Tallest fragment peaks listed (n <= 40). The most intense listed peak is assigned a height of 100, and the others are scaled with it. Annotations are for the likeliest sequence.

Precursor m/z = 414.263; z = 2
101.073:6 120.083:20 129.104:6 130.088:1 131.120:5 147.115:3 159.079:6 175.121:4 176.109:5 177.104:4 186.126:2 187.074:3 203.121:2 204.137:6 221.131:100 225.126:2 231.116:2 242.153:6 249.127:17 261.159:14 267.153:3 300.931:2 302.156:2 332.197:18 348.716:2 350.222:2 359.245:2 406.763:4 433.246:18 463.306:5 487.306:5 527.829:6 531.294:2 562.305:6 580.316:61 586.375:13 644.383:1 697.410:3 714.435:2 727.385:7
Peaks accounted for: 101.07: imm(Q) | 175.12: y1 | 225.13: b2-NH3 | 242.15: b2 | 359.25: y3 | 487.31: y4 | 586.38: y5 | 697.41: y6-NH3 | 714.44: y6
Potential peptides:
1) LQVQLAR 0.90
Modifications: none | Formula: C36H66N12O10 | Share of listed intensity explained: 11%
Looks chimeric with: TFFTAGGK [z=2] - 147.12: y1 | 204.14: y2 | 249.13: b2 | 261.16: y3 | 332.20: y4 | 433.25: y5 | 580.32: y6 | 727.39: y7

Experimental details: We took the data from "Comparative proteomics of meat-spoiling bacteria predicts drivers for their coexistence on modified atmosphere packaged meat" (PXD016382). The sample: material: bacterial cells; medium: meat simulation medium; time: exponential growth phase. Proteolysis: trypsin. MS/MS on Q Exactive HF-X, fragmentation by HCD.